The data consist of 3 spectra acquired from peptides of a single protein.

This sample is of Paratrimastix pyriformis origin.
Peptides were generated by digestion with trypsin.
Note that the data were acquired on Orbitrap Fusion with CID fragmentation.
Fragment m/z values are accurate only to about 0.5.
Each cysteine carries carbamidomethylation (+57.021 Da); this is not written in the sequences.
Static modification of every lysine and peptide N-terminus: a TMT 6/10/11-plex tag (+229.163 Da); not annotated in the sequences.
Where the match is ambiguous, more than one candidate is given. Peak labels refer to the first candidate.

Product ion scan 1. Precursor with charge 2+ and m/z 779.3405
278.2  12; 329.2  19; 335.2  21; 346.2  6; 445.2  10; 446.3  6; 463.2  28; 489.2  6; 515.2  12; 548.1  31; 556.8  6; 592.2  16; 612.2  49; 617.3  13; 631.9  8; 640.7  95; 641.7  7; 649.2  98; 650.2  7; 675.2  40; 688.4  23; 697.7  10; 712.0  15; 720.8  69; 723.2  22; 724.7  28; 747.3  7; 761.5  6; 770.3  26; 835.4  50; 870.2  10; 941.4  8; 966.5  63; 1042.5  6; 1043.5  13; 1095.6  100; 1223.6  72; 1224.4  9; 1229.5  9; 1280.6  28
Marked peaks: y2 = 278.2, y3 = 335.2, y4 = 463.2, y5 = 592.2, y6 = 723.2, y7 = 870.2, y8 = 941.4, y10 = 1229.5, b1 = 329.2, b2 = 489.2, b3 = 617.3, b4 = 688.4, b5 = 835.4, b6 = 966.5, b7 = 1095.6, b8 = 1223.6, b9 = 1280.6, y4-H2O = 445.2, parent-H2O++ = 770.3
Sequence: VCQAM(+15.99)MEQGCV (confidence 0.99)

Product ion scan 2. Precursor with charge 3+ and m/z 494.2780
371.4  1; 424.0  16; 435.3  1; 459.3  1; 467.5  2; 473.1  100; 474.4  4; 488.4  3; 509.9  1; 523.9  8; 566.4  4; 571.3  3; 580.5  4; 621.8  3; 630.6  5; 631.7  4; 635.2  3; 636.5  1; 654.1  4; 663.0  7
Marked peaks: y5 = 635.2, b4++ = 424.0, b6++ = 523.9, b7++ = 580.5, b8++ = 654.1
Sequence: GKSDAEIM(+15.99)R (confidence 0.98)

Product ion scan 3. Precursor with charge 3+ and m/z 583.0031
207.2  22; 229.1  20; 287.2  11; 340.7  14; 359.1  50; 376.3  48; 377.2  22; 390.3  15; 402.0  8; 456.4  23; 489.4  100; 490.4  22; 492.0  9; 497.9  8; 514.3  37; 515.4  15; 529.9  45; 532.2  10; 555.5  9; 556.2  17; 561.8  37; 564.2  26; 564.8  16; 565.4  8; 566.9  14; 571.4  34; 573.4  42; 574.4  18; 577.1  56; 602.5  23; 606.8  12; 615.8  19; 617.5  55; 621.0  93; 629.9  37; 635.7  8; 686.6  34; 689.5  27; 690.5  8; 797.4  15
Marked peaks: y1 = 376.3, y2 = 489.4, y3 = 602.5, y4 = 689.5, y9++ = 617.5, b2 = 514.3, b5 = 797.4, b6++ = 456.4, b7++ = 529.9, b8++ = 573.4, b9++ = 629.9, b10++ = 686.6, b5-H2O++ = 390.3, b9-H2O++ = 621.0, parent-H2O+++ = 577.1, y2 13C = 490.4, b2 13C = 515.4, y4 13C = 690.5
Sequence: FHPSVNM(+15.99)SIIK (confidence 0.99)

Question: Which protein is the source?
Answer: Glutamate dehydrogenase (PAPYR_6291, A0ABQ8UHX7).

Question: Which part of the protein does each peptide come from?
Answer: FHPSVNMSIIK (95-105), GKSDAEIMR (135-143), VCQAMMEQGCV (437-447).

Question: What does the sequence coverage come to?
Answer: 7% of the protein: 31 of 447 residues.